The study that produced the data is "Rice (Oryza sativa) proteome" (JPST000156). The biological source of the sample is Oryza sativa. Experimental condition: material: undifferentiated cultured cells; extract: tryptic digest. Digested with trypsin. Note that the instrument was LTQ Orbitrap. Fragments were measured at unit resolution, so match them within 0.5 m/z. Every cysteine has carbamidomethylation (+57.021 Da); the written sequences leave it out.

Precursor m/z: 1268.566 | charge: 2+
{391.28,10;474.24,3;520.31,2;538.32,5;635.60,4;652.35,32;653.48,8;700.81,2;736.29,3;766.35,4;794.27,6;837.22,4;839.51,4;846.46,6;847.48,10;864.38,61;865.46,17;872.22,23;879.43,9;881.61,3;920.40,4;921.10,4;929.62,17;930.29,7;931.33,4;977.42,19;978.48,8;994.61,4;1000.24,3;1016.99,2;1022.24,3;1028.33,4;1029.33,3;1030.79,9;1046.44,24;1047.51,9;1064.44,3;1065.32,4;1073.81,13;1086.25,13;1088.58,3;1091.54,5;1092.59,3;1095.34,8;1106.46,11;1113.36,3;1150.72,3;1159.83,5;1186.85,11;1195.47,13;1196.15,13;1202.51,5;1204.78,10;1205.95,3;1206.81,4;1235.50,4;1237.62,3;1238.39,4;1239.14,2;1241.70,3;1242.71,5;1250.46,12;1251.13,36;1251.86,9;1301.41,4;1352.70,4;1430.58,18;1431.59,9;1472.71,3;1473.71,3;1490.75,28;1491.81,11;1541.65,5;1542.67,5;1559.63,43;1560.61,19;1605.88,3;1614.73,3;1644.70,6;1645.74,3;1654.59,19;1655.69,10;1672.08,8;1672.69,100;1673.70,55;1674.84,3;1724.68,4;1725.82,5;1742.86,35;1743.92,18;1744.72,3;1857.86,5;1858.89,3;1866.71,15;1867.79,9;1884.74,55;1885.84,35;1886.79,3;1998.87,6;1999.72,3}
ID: FAEESDDHDRVEEIPDNFPFK
Estimated probability: 0.99
Lower-ranked matches: none
PTMs: none | Theoretical neutral mass: 2535.1190 Da | Stretches of unproven order: F1-E4, S5-D6, P15-D16, P19-K21
Assigned peaks: [(391.28, "y3"), (520.31, "y4-H2O"), (538.32, "y4"), (652.35, "y5"), (653.48, "y5 M+1"), (766.35, "a7"), (794.27, "b7"), (846.46, "y7-H2O"), (847.48, "y7-NH3"), (864.38, "y7"), (865.46, "y7 M+1"), (872.22, "y14^2+"), (929.62, "y15^2+"), (931.33, "b8"), (977.42, "y8"), (978.48, "y8 M+1"), (1028.33, "b9-H2O"), (1030.79, "y17^2+"), (1046.44, "b9"), (1047.51, "b9 M+1"), (1088.58, "y9-H2O"), (1106.46, "y9"), (1195.47, "b20^2+ or y20^2+"), (1202.51, "b10"), (1235.50, "y10"), (1301.41, "b11"), (1430.58, "b12"), (1431.59, "b12 M+1"), (1472.71, "y12-H2O"), (1473.71, "y12-NH3"), (1490.75, "y12"), (1491.81, "y12 M+1"), (1541.65, "b13-H2O"), (1542.67, "b13-NH3"), (1559.63, "b13"), (1560.61, "b13 M+1"), (1605.88, "y13"), (1644.70, "a14"), (1672.69, "b14"), (1673.70, "b14 M+1"), (1725.82, "y14-NH3"), (1742.86, "y14"), (1743.92, "y14 M+1"), (1857.86, "y15"), (1858.89, "y15 M+1"), (1866.71, "b16-H2O"), (1884.74, "b16"), (1885.84, "b16 M+1"), (1998.87, "b17"), (1999.72, "b17 M+1")]